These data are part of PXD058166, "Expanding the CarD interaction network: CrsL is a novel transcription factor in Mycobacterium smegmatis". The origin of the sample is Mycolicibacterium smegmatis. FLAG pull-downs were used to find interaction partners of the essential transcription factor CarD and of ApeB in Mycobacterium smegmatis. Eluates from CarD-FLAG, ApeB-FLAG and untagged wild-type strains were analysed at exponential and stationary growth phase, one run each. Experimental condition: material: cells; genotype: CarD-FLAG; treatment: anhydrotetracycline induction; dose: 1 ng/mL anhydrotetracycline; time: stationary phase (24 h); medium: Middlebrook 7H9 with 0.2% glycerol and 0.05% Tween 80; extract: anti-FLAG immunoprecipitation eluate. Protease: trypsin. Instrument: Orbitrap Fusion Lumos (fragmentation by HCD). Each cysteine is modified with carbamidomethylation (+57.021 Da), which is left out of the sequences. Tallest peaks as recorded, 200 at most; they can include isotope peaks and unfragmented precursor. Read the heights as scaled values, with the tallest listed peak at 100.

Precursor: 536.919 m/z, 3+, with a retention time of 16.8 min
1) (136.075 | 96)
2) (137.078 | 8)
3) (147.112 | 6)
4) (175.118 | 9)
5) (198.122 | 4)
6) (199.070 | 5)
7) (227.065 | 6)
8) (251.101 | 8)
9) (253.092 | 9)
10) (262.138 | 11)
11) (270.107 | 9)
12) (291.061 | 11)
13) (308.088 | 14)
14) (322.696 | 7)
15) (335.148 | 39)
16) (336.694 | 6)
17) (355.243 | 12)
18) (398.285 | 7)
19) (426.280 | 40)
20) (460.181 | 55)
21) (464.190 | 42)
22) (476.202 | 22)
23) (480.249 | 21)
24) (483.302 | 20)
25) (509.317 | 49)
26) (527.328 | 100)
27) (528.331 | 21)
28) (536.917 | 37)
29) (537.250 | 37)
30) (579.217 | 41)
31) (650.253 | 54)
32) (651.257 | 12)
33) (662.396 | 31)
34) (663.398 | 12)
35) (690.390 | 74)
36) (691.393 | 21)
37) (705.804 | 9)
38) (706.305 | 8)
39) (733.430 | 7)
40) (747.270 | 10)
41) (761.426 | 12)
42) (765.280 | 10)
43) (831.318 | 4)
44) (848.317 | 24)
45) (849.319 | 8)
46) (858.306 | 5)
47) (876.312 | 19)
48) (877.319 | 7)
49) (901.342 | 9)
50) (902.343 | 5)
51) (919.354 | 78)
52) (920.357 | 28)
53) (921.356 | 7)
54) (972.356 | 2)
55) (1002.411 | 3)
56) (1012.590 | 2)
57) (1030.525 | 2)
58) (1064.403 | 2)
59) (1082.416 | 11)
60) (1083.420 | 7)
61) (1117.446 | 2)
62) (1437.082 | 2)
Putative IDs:
  RVVATYAT(-h2o)DADECR [75%]
  RVVATYATD(-h2o)ADECR [15%]
Same sequence; the site is what is uncertain.
Protein: Uncharacterized protein (MSMEI_5730, I7GFU6)
Taxon: Mycolicibacterium smegmatis
Peak identities for the first candidate:
b(5)	527.328
imm. Y	136.075
y(8)	919.354
b(6)	690.390
y(8)^2	460.181
y(5)	650.253
b(5)-H2O	509.317
y(3)	464.190
y(4)	579.217
b(4)	426.280
y(2)	335.148
precursor^3 iso1	537.250
precursor^3	536.917
a(6)	662.396
y(8) iso1	920.357
y(7)	848.317
b(6) iso1	691.393
b(9)^2	480.249
b(5) iso1	528.331
b(3)	355.243
y(5) iso1	651.257
b(7)	761.426
a(6) iso1	663.398
y(9)	1082.416
y(6)	765.280
y(6)-H2O	747.270
y(8)-H2O	901.342
y(1)	175.118
internal AT(-h2o)D	270.107
y(7) iso1	849.319
imm. Y iso1	137.078
y(9) iso1	1083.420
a(7)	733.430
a(4)	398.285
y(8) iso2	921.356
b(6)-H2O^2	336.694
internal T(-h2o)D	199.070
y(8)-H2O iso1	902.343
y(9)-H2O	1064.403
b(10)	1030.525